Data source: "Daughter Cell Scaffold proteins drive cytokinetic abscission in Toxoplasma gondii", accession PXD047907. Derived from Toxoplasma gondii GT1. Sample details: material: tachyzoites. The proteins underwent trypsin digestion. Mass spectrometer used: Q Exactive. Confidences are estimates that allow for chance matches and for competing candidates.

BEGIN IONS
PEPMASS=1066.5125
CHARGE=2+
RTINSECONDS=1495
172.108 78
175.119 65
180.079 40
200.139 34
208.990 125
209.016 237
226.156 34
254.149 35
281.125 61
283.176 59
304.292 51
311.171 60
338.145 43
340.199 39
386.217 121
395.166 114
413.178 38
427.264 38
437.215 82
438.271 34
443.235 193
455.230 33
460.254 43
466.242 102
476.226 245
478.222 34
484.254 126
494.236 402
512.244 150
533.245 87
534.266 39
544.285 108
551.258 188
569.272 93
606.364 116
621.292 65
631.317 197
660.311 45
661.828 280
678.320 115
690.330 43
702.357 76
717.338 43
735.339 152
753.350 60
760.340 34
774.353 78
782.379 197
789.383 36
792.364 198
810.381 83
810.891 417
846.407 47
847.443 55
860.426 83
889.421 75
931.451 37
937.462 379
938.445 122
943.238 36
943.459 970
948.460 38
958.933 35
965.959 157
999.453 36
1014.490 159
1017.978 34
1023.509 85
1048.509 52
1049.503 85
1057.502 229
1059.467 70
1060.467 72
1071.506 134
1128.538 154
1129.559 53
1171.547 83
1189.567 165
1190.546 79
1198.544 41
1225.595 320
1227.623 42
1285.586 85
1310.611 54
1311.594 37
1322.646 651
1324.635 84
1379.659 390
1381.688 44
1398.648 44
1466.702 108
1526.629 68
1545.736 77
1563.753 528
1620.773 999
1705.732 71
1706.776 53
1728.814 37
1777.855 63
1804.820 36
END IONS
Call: GGSGPGVGPSGPPGGAPGSASTGPGGR [confident]
Modified residues: none | Chemical formula: C87H138N30O33 | Calculated monoisotopic mass: 2131.0043 Da | Error: +2.9 ppm | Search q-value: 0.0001 | Protein's organism: Toxoplasma gondii | Observed mass: 2131.010 Da | Order not fixed by the main ion series: G1-S3, P5-G6, P24-G26
Assignments: y1 +R 175.12, y4 +PGG 386.22, y5 +G 443.24, y6 +T 544.29, y7 +S 631.32, y8 +A 702.36, y9 +S 789.38, y10 +G 846.41, y11 +P 943.46, y12 +A 1014.49, y13 +G 1071.51, y14 +G 1128.54, y15 +P 1225.60, y16 +P 1322.65, y16 2+ 661.83, y17 +G 1379.66, y17 2+ 690.33, y18 +S 1466.70, y19 +P 1563.75, y19 2+ 782.38, y20 +G 1620.77, y20 2+ 810.89, y21 2+ +V 860.43, y23 2+ +PG 937.46, y24 2+ +G 965.96, b6 413.18, b7 +V 512.24, b8 +G 569.27, b10 +PS 753.35, b11 +G 810.38, b16 1189.57, y19-H2O 1545.74, b5-H2O 338.15, b6-H2O 395.17, b7-H2O 494.24, b8-H2O 551.26, b10-H2O 735.34, b11-H2O 792.36, b12-H2O 889.42, b16-H2O 1171.55, b23-H2O 1728.81, a7 484.25, p-H2O 2+ 1057.50, internal-PGV 254.15, internal-GPGV 311.17, internal-PGGAPG 437.22